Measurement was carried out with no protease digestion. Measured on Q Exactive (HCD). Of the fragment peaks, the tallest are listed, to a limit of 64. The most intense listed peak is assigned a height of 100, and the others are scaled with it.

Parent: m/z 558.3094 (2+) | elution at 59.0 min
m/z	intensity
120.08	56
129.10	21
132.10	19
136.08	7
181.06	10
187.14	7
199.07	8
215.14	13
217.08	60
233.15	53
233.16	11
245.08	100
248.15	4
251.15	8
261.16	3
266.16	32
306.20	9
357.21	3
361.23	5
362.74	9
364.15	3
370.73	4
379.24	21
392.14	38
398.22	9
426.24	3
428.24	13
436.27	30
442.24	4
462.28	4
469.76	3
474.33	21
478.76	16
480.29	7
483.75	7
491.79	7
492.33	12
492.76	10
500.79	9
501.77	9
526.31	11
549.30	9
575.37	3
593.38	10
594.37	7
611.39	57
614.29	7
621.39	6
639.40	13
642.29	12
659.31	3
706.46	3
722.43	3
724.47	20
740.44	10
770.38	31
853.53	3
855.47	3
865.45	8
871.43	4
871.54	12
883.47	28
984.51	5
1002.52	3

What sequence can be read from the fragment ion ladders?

In neutral form, the 2+ precursor at m/z 558.3094 has a mass of 1114.604 Da.

The y series is read from the C-terminus and starts from water plus a proton (19.018):
y1 132.10: +113.08 = L/I
y2 233.15: +101.05 = T
y4 474.33: +241.18 = a gap consistent with K + L/I
y5 611.39: +137.06 = H
y6 724.47: +113.08 = L/I
y7 871.54: +147.07 = F
The gap from the last y ion to the whole peptide (MH+) is 244.07, which corresponds to a gap consistent with D + E, or M(+15.99) + P

Beginning at a proton (1.007), read the b ions from the N-terminus:
b2 245.08: +244.07 = a gap consistent with D + E, or M(+15.99) + P
b3 392.14: +147.06 = F
b5 642.29: +250.15 = a gap consistent with H + L/I
b6 770.38: +128.09 = K
b7 883.47: +113.09 = L/I
b8 984.51: +101.04 = T
Taking water and the last b ion from MH+ leaves 113.09 = L/I

Together the steps give [gap 244.07]FLHKLTL, with each open stretch written as its mass. I and L are not distinguished.

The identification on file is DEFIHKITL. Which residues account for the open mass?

244.07 = DE (calculated 244.070)
Whole peptide: calculated 1114.602 Da, measured 1114.604.

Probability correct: 99%
Fragment matches: 120.08 = immonium F, 132.10 = y1, 215.14 = y2-H2O, 217.08 = a2, 233.15 = y2, 233.16 = internal-FI-CO, 245.08 = b2, 251.15 = internal-IH, 261.16 = internal-FI, 266.16 = internal-HK, 306.20 = y5²⁺, 362.74 = y6²⁺, 364.15 = a3, 379.24 = internal-IHK, 392.14 = b3, 398.22 = internal-FIH, 436.27 = y7²⁺, 442.24 = b7²⁺, 474.33 = y4, 480.29 = internal-HKIT, 483.75 = b8-H2O²⁺, 491.79 = y8-H2O²⁺, 492.33 = internal-IHKI, 492.76 = b8²⁺, 500.79 = y8²⁺, 526.31 = internal-FIHK, 549.30 = parent-H2O²⁺, 593.38 = y5-H2O, 611.39 = y5, 614.29 = a5, 642.29 = b5, 706.46 = y6-H2O, 724.47 = y6, 770.38 = b6, 853.53 = y7-H2O, 855.47 = a7, 865.45 = b7-H2O, 871.54 = y7, 883.47 = b7, 984.51 = b8